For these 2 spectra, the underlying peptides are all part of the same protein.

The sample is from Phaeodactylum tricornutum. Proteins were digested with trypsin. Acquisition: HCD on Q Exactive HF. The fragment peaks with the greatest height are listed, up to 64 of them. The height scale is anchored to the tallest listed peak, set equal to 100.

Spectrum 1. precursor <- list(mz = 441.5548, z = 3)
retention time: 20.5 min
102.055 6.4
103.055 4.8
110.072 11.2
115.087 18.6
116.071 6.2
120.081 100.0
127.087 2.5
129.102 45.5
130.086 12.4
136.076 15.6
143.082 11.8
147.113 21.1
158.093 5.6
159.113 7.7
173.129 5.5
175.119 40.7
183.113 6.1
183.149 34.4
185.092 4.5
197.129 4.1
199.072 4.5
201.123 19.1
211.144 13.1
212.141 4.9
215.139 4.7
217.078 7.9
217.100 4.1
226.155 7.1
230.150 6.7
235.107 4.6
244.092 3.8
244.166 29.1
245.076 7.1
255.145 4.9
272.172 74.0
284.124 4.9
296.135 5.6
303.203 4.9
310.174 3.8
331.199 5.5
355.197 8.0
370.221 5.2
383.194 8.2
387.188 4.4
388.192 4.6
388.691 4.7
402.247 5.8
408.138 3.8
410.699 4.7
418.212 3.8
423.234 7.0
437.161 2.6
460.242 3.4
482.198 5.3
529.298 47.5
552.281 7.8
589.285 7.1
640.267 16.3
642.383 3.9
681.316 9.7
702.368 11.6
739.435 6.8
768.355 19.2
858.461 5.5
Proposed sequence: FDETKLEESPK
Chance of being right: 0.99
Explained peaks: 102.055 is imm E, 120.081 is imm F, 129.102 is y1-18, 130.086 is y1-17, 147.113 is y1, 226.155 is y2-18, 235.107 is a2, 244.166 is y2, 331.199 is y3, 460.242 is y4, 589.285 is y5, 702.368 is y6

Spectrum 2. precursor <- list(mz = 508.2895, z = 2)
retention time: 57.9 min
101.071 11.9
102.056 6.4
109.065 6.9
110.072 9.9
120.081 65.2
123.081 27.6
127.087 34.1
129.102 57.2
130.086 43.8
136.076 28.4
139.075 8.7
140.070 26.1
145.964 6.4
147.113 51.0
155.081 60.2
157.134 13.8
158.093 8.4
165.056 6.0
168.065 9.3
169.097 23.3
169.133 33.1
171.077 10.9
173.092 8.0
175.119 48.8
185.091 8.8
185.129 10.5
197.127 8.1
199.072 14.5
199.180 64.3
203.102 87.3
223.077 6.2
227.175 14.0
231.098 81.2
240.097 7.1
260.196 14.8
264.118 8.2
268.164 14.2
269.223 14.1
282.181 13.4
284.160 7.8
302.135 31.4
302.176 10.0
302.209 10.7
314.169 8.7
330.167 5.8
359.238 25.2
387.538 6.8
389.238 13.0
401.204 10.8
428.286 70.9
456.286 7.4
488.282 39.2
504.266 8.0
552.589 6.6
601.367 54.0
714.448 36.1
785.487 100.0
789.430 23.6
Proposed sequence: TEALIEALR
Chance of being right: 0.90
Explained peaks: 102.056 is imm E, 158.093 is y1-17, 175.119 is y1, 203.102 is a2, 231.098 is b2, 302.135 is b3, 314.169 is int. EAL, 359.238 is y3, 488.282 is y4, 601.367 is y5, 714.448 is y6, 785.487 is y7

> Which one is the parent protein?
Uncharacterized protein (PTTT1_LOCUS12779, A0A8J9X1P6).

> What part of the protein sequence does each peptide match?
FDETKLEESPK (15-25), TEALIEALR (185-193).

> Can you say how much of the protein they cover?
20 of 306 residues (7%).